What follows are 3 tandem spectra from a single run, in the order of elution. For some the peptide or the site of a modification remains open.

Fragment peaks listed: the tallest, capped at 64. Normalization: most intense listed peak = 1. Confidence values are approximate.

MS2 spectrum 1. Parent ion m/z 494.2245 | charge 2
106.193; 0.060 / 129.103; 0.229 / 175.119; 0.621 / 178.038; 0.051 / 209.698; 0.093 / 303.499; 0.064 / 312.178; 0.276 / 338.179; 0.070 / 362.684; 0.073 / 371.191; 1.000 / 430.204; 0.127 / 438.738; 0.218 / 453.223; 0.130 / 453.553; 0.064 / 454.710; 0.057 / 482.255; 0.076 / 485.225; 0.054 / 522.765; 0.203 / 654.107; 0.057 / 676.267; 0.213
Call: no peptide assigned

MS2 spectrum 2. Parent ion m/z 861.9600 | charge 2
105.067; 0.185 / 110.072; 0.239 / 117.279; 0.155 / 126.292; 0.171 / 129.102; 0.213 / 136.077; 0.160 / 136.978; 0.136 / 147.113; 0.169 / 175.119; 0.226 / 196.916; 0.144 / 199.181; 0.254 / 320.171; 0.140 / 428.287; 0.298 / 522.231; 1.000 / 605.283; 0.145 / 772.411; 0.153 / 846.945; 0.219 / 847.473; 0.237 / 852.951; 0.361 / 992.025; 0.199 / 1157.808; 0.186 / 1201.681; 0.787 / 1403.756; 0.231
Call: YRSDGALLLGASSLSGR (medium, 75%)
Fragment ions: y1 = 175.119, y9 = 847.473, y13 = 1201.681, y15 = 1403.756, b2 = 320.171, b4 = 522.231, parent-H2O²⁺ = 852.951, immonium Y = 136.077

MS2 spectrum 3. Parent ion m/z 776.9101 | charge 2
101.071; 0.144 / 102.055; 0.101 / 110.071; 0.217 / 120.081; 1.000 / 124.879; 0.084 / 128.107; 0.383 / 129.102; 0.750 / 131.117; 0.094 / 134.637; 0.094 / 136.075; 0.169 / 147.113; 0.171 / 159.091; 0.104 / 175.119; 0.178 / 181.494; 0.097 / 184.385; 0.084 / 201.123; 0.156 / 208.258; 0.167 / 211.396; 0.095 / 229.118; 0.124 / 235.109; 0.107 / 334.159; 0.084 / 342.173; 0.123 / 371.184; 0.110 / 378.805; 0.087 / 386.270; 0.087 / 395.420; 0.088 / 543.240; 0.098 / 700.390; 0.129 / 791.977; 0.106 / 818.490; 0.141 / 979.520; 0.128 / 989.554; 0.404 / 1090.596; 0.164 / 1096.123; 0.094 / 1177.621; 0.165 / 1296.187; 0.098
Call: LDFSTGNFNVLAVR (fairly high, 90%)
Calculated monoisotopic mass: 1551.8045 Da
Residues whose order the peaks leave open: L1-D2, F3-S4, G6-N7, F8-V13
Fragment ions: y1 = 175.119, y7 = 818.490, y9 = 989.554, y10 = 1090.596, b2 = 229.118, a2 = 201.123, immonium F = 120.081

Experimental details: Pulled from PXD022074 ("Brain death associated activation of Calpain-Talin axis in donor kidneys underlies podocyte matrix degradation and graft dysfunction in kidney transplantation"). Sample origin: Homo sapiens. Experimental condition: run type: fraction series; material: kidney cortex biopsy, pooled; fraction: gel slice 16. The digesting enzyme was trypsin. Which instrument? Q Exactive HF.